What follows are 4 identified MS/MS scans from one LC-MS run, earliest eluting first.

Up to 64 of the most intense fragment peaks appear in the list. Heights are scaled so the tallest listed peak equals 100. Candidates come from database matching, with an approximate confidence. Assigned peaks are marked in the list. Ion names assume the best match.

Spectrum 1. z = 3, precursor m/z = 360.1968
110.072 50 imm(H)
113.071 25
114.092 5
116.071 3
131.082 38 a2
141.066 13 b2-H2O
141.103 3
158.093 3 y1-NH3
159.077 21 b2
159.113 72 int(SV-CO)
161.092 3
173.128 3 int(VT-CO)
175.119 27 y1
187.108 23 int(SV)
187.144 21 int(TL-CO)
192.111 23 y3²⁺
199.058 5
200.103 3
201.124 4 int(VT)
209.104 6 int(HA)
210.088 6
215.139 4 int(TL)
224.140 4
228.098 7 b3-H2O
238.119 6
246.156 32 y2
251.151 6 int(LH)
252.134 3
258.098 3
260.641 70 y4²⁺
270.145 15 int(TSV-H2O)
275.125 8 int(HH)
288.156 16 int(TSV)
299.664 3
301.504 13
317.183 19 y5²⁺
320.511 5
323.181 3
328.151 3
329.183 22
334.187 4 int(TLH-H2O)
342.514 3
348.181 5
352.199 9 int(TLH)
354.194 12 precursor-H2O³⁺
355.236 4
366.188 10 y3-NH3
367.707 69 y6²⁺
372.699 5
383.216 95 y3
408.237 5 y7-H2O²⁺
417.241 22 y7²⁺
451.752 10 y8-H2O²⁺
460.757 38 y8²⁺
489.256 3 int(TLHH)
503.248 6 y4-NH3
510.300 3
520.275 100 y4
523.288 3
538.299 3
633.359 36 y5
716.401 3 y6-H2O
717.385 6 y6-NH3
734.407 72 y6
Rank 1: GTSVTLHHAR
Chance of being right: 0.99
Modified residues: none

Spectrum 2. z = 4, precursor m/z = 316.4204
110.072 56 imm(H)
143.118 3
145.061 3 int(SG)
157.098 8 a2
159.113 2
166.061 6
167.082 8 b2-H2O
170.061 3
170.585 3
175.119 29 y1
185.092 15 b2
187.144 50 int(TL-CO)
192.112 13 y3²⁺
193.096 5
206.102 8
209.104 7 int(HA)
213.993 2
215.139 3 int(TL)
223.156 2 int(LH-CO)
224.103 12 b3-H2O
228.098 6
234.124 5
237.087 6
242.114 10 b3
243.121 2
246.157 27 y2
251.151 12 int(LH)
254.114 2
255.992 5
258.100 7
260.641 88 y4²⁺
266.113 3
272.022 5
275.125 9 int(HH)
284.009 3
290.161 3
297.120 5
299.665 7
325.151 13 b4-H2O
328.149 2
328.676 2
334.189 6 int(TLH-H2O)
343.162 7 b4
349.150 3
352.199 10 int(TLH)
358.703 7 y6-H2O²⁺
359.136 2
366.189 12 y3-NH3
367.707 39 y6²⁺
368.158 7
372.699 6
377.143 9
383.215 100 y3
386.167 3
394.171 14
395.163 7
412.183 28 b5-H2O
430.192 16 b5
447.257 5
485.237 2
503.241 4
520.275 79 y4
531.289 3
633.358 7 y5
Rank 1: PSGTSVTLHHAR
Chance of being right: 0.99
Modified residues: none

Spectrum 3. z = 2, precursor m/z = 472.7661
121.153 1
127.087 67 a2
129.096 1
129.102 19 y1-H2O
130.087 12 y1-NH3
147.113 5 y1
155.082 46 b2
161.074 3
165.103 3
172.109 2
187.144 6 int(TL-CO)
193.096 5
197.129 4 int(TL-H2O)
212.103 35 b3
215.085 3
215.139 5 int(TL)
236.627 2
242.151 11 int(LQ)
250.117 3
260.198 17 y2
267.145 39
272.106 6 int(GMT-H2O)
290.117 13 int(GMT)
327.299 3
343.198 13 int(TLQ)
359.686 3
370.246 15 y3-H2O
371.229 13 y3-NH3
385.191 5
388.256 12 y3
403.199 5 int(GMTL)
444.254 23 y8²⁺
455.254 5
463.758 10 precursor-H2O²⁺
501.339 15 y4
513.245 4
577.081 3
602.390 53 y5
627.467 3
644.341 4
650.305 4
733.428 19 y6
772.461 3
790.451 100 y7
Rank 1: GPGMTLQLK
Chance of being right: 0.99
Modified residues: none

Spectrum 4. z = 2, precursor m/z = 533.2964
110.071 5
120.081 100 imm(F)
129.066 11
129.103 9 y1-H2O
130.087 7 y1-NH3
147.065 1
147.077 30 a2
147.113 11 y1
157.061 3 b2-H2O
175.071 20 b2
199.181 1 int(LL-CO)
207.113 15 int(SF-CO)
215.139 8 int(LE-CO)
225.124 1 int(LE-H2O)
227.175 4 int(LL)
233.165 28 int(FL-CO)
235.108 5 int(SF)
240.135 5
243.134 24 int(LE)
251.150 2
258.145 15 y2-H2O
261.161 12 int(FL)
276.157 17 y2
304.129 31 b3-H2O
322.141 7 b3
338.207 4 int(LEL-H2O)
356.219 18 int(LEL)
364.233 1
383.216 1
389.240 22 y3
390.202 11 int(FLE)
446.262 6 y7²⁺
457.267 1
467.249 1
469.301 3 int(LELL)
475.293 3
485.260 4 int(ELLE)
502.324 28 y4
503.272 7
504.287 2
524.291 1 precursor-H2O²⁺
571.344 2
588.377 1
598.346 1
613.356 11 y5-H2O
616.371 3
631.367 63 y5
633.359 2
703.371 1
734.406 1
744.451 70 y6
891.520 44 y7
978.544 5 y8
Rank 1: SSFLELLEK
Chance of being right: 0.99
Modified residues: none

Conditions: The sample originates from Homo sapiens. Spectra were acquired by HCD fragmentation.